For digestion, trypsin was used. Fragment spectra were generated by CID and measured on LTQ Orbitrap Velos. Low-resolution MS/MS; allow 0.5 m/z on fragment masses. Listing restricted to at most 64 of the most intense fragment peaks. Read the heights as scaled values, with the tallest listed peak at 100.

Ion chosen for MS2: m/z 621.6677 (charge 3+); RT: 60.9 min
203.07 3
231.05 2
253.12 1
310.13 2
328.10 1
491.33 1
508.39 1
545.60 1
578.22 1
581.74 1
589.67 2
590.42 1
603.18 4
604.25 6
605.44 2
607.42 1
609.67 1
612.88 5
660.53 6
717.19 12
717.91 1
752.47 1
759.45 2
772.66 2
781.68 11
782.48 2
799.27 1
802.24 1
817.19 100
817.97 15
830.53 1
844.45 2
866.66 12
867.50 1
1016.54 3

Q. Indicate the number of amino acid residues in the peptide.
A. It contains 16 residues.

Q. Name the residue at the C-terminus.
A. Residue: lysine (K).

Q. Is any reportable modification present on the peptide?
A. None.

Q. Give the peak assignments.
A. y5 = 604.25, y6 = 717.19, y10^2+ = 603.18, y13^2+ = 781.68, y14^2+ = 817.19, y15^2+ = 866.66, b2 = 231.05, a2 = 203.07, y5 iso1 = 605.44

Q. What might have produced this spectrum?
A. MVADLENPYILITDKK
Match confidence: 99%

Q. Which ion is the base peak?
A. The ion observed at m/z 817.19 is y14^2+. It represents the last 14 residues (ADLENPYILITDKK), charge 2+.

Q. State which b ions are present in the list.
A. b2.

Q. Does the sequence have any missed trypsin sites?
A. Total missed: 1 (after K15).